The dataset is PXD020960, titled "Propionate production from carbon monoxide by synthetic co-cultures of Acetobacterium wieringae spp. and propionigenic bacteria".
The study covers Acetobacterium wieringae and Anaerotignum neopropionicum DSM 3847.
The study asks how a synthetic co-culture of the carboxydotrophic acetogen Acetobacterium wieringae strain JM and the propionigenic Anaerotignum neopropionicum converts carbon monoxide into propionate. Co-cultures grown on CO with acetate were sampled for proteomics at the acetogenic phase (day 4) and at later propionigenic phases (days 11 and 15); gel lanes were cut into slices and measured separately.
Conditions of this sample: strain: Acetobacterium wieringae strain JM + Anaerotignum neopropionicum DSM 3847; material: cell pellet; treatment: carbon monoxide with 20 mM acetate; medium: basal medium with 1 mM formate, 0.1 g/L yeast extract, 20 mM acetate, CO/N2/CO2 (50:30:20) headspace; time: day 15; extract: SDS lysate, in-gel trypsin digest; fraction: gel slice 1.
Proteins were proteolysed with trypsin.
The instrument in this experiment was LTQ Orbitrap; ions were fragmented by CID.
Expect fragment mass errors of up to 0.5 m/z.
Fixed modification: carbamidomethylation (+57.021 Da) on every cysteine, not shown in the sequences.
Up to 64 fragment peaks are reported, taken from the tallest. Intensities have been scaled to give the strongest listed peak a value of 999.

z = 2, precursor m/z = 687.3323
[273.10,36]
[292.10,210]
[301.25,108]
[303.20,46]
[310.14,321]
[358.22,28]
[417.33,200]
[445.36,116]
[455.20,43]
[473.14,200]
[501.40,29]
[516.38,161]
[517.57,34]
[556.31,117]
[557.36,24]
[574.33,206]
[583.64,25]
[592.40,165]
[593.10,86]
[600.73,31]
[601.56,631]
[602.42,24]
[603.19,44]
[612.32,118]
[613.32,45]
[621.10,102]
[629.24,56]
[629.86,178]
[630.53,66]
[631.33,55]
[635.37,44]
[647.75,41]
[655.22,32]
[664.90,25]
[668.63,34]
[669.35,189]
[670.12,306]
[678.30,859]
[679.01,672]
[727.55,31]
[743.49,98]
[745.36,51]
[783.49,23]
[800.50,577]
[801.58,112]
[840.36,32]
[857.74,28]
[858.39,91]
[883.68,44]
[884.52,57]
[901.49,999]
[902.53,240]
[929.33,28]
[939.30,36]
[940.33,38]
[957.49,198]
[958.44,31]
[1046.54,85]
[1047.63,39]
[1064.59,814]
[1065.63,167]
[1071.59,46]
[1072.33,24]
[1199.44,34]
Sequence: DGHYTGNLVNGAR [near certain]
Modified residues: none
Monoisotopic mass: 1372.6484 Da
Explained intensity: 77%
Bonds covered: 10 of 12
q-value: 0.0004
Neutral mass: 1372.650 Da
Residues the ladder does not order: G11-R13
Fragment assignments:
901.49,y9
678.30,precursor-18(2+)
1064.59,y10
601.56,y11(2+)
800.50,y8
310.14,b3
902.53,y9 M+1
292.10,b3-18
574.33,b5
473.14,b4
417.33,y4
957.49,b9
629.86,y12(2+)
1065.63,y10 M+1
592.40,y11-18(2+)
516.38,y5
612.32,y6-17
556.31,b5-18
445.36,a4
801.58,y8 M+1
621.10,y12-18(2+)
743.49,y7
858.39,b8
1046.54,y10-18
884.52,y9-17
631.33,b6
745.36,b7
1071.59,b10
303.20,y3
455.20,b4-18
517.57,y5 M+1
840.36,b8-18
958.44,b9 M+1
557.36,b5-18 M+1
783.49,y8-17